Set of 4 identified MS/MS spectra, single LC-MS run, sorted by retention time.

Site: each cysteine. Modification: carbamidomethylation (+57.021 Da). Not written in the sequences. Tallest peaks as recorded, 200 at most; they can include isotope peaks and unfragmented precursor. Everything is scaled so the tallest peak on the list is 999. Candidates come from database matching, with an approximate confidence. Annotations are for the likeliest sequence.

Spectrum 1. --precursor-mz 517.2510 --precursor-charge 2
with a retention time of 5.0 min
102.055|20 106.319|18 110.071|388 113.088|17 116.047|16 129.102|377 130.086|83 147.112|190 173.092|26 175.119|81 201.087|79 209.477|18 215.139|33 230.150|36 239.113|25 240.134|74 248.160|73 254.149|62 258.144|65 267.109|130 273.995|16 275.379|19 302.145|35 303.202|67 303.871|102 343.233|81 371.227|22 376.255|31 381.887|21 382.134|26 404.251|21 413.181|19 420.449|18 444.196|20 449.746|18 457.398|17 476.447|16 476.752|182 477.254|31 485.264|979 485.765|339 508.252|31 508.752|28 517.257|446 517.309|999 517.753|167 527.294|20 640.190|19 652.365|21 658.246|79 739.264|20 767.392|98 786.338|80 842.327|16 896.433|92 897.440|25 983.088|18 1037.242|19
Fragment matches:
147.112 → y1 +K
248.160 → y2 +T
376.255 → y3 +K
652.365 → y5 +FE
767.392 → y6 +D
896.433 → y7 +E
267.109 → b2 +HE
382.134 → b3 +D
658.246 → b5 +FE
786.338 → b6 +K
444.196 → b7^2 +T
129.102 → y1-H2O
130.086 → y1-NH3
230.150 → y2-H2O
239.113 → a2
102.055 → imm(E)
110.071 → imm(H)
897.440 → y7 isotope
Assignment: HEDFEKTK - very strong
Chemical formula: C45H68N12O16
Calculated mass: 1032.4876 Da
Intensity explained: 30%
Cleavages seen: 6 of 7

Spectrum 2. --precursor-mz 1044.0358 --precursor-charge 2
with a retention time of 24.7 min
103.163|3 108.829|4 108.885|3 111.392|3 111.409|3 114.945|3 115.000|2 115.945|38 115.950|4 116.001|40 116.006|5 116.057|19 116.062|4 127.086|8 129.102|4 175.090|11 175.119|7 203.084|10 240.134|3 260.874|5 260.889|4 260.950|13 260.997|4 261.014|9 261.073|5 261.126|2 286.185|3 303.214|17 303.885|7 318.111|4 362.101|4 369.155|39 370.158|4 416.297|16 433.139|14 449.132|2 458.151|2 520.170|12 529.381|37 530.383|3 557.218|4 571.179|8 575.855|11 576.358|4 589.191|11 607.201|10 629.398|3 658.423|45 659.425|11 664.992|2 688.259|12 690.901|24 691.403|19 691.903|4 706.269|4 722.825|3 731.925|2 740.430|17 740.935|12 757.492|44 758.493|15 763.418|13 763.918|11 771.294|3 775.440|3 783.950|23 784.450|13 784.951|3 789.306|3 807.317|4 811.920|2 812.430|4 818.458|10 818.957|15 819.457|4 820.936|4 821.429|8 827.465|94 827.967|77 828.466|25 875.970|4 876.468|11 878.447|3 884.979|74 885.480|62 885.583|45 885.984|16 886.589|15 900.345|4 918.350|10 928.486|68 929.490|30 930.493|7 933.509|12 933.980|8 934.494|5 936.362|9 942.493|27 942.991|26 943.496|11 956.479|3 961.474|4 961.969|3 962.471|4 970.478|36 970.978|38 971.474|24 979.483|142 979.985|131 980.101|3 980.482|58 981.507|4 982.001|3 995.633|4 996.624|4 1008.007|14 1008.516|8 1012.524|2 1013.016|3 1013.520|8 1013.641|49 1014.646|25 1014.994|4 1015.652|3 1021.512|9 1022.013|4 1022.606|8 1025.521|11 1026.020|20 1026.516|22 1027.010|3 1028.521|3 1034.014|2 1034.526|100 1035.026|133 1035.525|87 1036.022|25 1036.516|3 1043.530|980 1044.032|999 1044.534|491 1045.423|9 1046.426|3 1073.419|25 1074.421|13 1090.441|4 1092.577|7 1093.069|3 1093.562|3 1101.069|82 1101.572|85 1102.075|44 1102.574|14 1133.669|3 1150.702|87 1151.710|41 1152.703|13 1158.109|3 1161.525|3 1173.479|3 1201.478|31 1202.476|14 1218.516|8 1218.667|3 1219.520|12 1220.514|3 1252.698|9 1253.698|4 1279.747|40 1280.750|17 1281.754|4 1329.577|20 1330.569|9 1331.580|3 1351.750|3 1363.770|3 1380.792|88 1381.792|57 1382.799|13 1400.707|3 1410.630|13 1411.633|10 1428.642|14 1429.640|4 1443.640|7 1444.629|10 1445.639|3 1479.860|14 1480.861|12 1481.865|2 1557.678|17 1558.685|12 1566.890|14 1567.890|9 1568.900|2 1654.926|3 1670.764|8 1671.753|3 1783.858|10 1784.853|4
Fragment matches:
303.214 → y2 +RK
416.297 → y3 +L
529.381 → y4 +L
658.423 → y5 +E
757.492 → y6 +V
885.583 → y7 +K
1013.641 → y8 +Q
1150.702 → y9 +H
575.855 → y9^2
1279.747 → y10 +E
1380.792 → y11 +T
690.901 → y11^2
1479.860 → y12 +V
740.430 → y12^2
1566.890 → y13 +S
783.950 → y13^2
827.465 → y14^2 +S
884.979 → y15^2 +D
942.493 → y16^2 +D
1008.007 → y17^2 +M
203.084 → b2 +AM
318.111 → b3 +D
433.139 → b4 +D
520.170 → b5 +S
607.201 → b6 +S
706.269 → b7 +V
807.317 → b8 +T
936.362 → b9 +E
1073.419 → b10 +H
1201.478 → b11 +Q
1329.577 → b12 +K
1428.642 → b13 +V
1557.678 → b14 +E
1670.764 → b15 +L
1783.858 → b16 +L
970.478 → b17^2 +R
129.102 → y1-H2O
286.185 → y2-NH3
995.633 → y8-H2O
996.624 → y8-NH3
1133.669 → y9-NH3
1363.770 → y11-NH3
731.925 → y12-NH3^2
775.440 → y13-NH3^2
818.458 → y14-H2O^2
818.957 → y14-NH3^2
875.970 → y15-H2O^2
876.468 → y15-NH3^2
933.980 → y16-NH3^2
589.191 → b6-H2O
688.259 → b7-H2O
789.306 → b8-H2O
918.350 → b9-H2O
1410.630 → b13-H2O
961.474 → b17-H2O^2
175.090 → a2
1045.423 → a10
1173.479 → a11
1034.526 → parent-H2O^2
1043.530 → parent^2
362.101 → int MDD
449.132 → int MDDS
530.383 → y4 isotope
576.358 → y9^2 isotope
659.425 → y5 isotope
691.403 → y11^2 isotope
691.903 → y11^2 2nd isotope
740.935 → y12^2 isotope
758.493 → y6 isotope
784.450 → y13^2 isotope
784.951 → y13^2 2nd isotope
819.457 → y14-NH3^2 isotope
827.967 → y14^2 isotope
828.466 → y14^2 2nd isotope
885.480 → y15^2 isotope
885.984 → y15^2 2nd isotope
886.589 → y7 isotope
942.991 → y16^2 isotope
943.496 → y16^2 2nd isotope
961.969 → b17-H2O^2 isotope
962.471 → b17-H2O^2 2nd isotope
970.978 → b17^2 isotope
971.474 → b17^2 2nd isotope
1008.516 → y17^2 isotope
1014.646 → y8 isotope
1015.652 → y8 2nd isotope
1035.026 → parent-H2O^2 isotope
1035.525 → parent-H2O^2 2nd isotope
1036.022 → parent-H2O^2 3rd isotope
1044.032 → parent^2 isotope
1044.534 → parent^2 2nd isotope
1046.426 → a10 isotope
1074.421 → b10 isotope
1151.710 → y9 isotope
1152.703 → y9 2nd isotope
1202.476 → b11 isotope
1280.750 → y10 isotope
1281.754 → y10 2nd isotope
1381.792 → y11 isotope
1382.799 → y11 2nd isotope
1411.633 → b13-H2O isotope
1429.640 → b13 isotope
1480.861 → y12 isotope
1481.865 → y12 2nd isotope
1558.685 → b14 isotope
1567.890 → y13 isotope
1568.900 → y13 2nd isotope
1671.753 → b15 isotope
1784.853 → b16 isotope
Assignment: AMDDSSVTEHQKVELLRK at M+1 - very strong
Chemical formula: C87H148N26O31S
Calculated mass: 2085.0525 Da
Intensity explained: 79%
Cleavages seen: 17 of 17

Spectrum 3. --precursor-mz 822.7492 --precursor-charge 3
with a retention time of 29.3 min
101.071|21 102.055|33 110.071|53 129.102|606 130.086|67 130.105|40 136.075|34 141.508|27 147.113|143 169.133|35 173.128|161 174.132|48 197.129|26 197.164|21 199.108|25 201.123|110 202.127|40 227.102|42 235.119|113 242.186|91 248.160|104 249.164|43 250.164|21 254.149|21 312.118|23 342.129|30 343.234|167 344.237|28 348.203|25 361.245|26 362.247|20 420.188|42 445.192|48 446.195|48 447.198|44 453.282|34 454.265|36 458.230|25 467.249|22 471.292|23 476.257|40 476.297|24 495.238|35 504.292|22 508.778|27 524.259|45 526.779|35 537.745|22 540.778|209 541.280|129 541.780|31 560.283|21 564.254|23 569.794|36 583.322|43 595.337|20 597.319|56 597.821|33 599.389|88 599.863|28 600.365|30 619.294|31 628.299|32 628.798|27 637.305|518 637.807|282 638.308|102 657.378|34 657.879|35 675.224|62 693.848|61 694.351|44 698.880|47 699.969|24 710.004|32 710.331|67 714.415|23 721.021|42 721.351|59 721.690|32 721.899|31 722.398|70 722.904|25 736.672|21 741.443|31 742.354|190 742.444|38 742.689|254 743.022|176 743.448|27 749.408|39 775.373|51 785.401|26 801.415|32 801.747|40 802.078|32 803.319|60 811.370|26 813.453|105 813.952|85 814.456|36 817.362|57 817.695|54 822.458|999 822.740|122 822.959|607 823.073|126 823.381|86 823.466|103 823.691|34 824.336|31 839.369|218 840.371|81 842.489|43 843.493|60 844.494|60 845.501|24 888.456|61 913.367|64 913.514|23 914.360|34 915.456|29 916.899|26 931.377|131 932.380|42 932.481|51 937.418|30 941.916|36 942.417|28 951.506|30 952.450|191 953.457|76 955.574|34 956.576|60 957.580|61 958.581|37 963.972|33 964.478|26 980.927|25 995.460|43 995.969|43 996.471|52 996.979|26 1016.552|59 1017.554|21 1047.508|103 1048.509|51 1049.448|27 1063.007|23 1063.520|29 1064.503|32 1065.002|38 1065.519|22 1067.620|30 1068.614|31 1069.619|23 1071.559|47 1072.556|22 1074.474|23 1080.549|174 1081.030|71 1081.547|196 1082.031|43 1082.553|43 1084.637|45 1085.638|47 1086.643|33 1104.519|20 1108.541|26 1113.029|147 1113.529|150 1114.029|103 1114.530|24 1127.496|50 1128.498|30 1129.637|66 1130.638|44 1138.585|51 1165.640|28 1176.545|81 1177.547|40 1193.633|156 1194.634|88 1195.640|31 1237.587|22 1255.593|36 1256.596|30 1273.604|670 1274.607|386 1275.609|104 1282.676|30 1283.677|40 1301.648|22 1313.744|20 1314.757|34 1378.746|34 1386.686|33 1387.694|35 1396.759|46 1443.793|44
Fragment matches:
147.113 → y1 +K
343.234 → y3 +PV
471.292 → y4 +Q
599.389 → y5 +K
714.415 → y6 +D
932.481 → y7 +W(diox)
1047.508 → y8 +D
524.259 → y8^2
1176.545 → y9 +E
1273.604 → y10 +P
637.305 → y10^2
1386.686 → y11 +L
693.848 → y11^2
1064.503 → y17^2
710.004 → y17^3
1113.029 → y18^2 +P
742.354 → y18^3
242.186 → b2 +IK
476.297 → b4 +PH
951.506 → b8
476.257 → b8^2
1080.549 → b9 +E
540.778 → b9^2
1193.633 → b10 +L
597.319 → b10^2
129.102 → y1-H2O
130.086 → y1-NH3
453.282 → y4-H2O
454.265 → y4-NH3
915.456 → y7-NH3
458.230 → y7-NH3^2
1255.593 → y10-H2O
628.299 → y10-H2O^2
1081.030 → y18-CH4SO^2
1104.519 → y18-NH3^2
467.249 → b8-H2O^2
1016.552 → b9-CH4SO
1129.637 → b10-CH4SO
1165.640 → a10
801.415 → parent-CH4SO^3
342.129 → int PED
348.203 → int PHL
495.238 → int PHLM(ox)
675.224 → int PEDW(diox)D
710.331 → int PHLM(ox)SQ
803.319 → int PEDW(diox)DK
101.071 → imm(Q)
102.055 → imm(E)
110.071 → imm(H)
130.105 → y1-H2O isotope
344.237 → y3 isotope
541.280 → b9^2 isotope
541.780 → b9^2 2nd isotope
597.821 → b10^2 isotope
628.798 → y10-H2O^2 isotope
637.807 → y10^2 isotope
638.308 → y10^2 2nd isotope
694.351 → y11^2 isotope
742.689 → y18^3 isotope
743.022 → y18^3 2nd isotope
801.747 → parent-CH4SO^3 isotope
802.078 → parent-CH4SO^3 2nd isotope
1017.554 → b9-CH4SO isotope
1048.509 → y8 isotope
1065.002 → y17^2 isotope
1081.547 → b9 isotope
1082.553 → b9 2nd isotope
1113.529 → y18^2 isotope
1114.029 → y18^2 2nd isotope
1114.530 → y18^2 3rd isotope
1130.638 → b10-CH4SO isotope
1177.547 → y9 isotope
1194.634 → b10 isotope
1195.640 → b10 2nd isotope
1256.596 → y10-H2O isotope
1274.607 → y10 isotope
1275.609 → y10 2nd isotope
1387.694 → y11 isotope
Assignment: IKPHLM(ox)SQELPEDW(diox)DKQPVK - strong
Chemical formula: C109H172N28O35S
Calculated mass: 2465.2261 Da
Intensity explained: 51%
Cleavages seen: 14 of 19

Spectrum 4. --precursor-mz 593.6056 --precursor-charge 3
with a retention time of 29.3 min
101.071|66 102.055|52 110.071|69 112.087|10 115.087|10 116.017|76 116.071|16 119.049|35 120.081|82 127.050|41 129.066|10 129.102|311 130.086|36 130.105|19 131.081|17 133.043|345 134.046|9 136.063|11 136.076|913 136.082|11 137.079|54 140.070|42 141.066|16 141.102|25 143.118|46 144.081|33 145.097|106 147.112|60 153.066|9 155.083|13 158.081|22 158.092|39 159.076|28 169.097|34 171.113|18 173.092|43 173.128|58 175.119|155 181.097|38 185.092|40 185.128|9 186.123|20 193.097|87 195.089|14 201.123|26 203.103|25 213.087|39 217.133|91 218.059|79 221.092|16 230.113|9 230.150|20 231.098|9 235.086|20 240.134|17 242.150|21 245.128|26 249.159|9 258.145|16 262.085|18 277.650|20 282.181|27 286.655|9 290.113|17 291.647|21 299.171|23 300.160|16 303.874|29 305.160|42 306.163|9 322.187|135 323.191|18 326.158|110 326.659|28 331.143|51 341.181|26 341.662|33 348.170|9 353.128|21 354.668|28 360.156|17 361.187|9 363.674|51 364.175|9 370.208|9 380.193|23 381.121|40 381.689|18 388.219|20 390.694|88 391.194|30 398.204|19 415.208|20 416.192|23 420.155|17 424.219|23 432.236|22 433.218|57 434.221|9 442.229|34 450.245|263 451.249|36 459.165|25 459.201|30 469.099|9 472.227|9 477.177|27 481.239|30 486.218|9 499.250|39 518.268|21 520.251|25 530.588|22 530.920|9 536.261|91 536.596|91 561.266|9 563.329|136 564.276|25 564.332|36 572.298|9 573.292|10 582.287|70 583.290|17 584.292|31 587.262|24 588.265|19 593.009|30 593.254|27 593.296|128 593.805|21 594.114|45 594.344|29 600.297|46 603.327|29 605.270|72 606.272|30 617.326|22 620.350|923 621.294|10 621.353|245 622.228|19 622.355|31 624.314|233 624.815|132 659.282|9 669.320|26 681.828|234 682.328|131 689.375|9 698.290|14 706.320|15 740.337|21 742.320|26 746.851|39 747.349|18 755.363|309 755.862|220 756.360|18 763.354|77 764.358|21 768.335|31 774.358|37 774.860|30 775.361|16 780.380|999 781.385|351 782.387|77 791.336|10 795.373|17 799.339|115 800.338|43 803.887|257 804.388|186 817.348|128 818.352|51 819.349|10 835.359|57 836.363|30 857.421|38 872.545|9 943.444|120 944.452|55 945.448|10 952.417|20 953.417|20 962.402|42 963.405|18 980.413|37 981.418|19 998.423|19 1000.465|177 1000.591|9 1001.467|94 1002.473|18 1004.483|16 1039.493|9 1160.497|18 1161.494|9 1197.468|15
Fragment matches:
175.119 → y1 +R
322.187 → y2 +F
450.245 → y3 +Q
563.329 → y4 +L
620.350 → y5 +G
780.380 → y6 +C
390.694 → y6^2
943.444 → y7 +Y
472.227 → y7^2
1000.465 → y8 +G
1160.497 → y9 +C
774.358 → y13^2
231.098 → b2 +ET
835.359 → b8
998.423 → b9 +Y
158.092 → y1-NH3
305.160 → y2-NH3
432.236 → y3-H2O
433.218 → y3-NH3
603.327 → y5-NH3
763.354 → y6-NH3
213.087 → b2-H2O
341.181 → b3-H2O
442.229 → b4-H2O
499.250 → b5-H2O
600.297 → b6-H2O
817.348 → b8-H2O
980.413 → b9-H2O
1197.468 → b11-H2O
102.055 → a1
203.103 → a2
587.262 → parent-H2O^3
131.081 → int TG-CO
141.066 → int TG-H2O
143.118 → int GL-CO
159.076 → int TG
171.113 → int GL
193.097 → int GY-CO
218.059 → int CG
221.092 → int GY
230.150 → int TK
242.150 → int LQ
262.085 → int TC
299.171 → int GLQ
331.143 → int CGL
381.121 → int CGY
388.219 → int TKTG
420.155 → int TGTC
459.201 → int CGLQ
101.071 → imm(Q)
112.087 → imm(R-NH3)
120.081 → imm(F)
133.043 → imm(C(cam))
136.076 → imm(Y)
134.046 → imm(C(cam)) isotope
137.079 → imm(Y) isotope
306.163 → y2-NH3 isotope
323.191 → y2 isotope
391.194 → y6^2 isotope
434.221 → y3-NH3 isotope
451.249 → y3 isotope
564.332 → y4 isotope
621.353 → y5 isotope
622.355 → y5 2nd isotope
764.358 → y6-NH3 isotope
774.860 → y13^2 isotope
775.361 → y13^2 2nd isotope
781.385 → y6 isotope
782.387 → y6 2nd isotope
818.352 → b8-H2O isotope
819.349 → b8-H2O 2nd isotope
836.363 → b8 isotope
944.452 → y7 isotope
945.448 → y7 2nd isotope
981.418 → b9-H2O isotope
1001.467 → y8 isotope
1002.473 → y8 2nd isotope
1161.494 → y9 isotope
Assignment: ETKTGTCGYCGLQFR at M+1 - very strong
Chemical formula: C74H116N22O25S2
Calculated mass: 1776.7923 Da
Intensity explained: 57%
Cleavages seen: 10 of 14

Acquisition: The specimen is from Homo sapiens. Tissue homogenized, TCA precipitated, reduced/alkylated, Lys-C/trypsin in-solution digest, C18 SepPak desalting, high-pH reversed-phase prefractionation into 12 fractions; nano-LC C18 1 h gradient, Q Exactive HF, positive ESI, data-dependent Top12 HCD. Sample conditions: material: right atrium biopsy; clinical group: mitral valve regurgitation; fraction: 4. The protease used was trypsin. Precursors were fragmented using HCD.